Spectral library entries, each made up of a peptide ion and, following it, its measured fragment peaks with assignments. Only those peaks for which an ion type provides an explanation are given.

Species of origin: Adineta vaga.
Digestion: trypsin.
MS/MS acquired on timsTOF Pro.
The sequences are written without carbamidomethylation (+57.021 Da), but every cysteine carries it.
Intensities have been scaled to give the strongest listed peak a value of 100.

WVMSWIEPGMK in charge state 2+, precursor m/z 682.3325
258.161   32 a(2)
286.154   10 b(2)
405.160   4 int(MSW)
417.199   5 b(3)
432.227   45 y(4)
504.230   4 b(4)
518.244   6 int(MSWI)
539.753   7 y(9)++
543.266   11 y(5)-H2O
561.273   19 y(5)
672.300   9 b(5)-H2O
673.829   3 precursor-NH3++
674.325   4 precursor-NH3++ iso1
674.353   21 y(6)
803.393   4 b(6)
860.429   32 y(7)
929.453   8 y(8)-H2O
947.466   43 y(8)
1078.504   100 y(9)
1177.581   10 y(10)
Confidence: confident

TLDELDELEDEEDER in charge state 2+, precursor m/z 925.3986
304.163   6 y(2)
330.166   12 b(3)
358.162   11 int(LDE)
419.189   8 y(3)
431.213   8 a(4)
441.199   9 b(4)-H2O
459.211   30 b(4)
473.190   6 int(DELD)
544.299   11 a(5)
548.233   14 y(4)
554.283   14 b(5)-H2O
572.293   24 b(5)
669.311   9 b(6)-H2O
677.274   17 y(5)
687.320   28 b(6)
788.369   6 a(7)
792.301   43 y(6)
798.355   22 b(7)-H2O
816.364   29 b(7)
903.336   7 y(7)-H2O
911.435   8 b(8)-H2O
916.393   18 precursor-H2O++
921.344   60 y(7)
929.448   17 b(8)
1034.429   42 y(8)
1058.489   9 b(9)
1163.470   23 y(9)
1278.496   43 y(10)
1391.584   19 y(11)
1520.628   6 y(12)
1635.651   17 y(13)
1849.786   100 precursor
Confidence: confident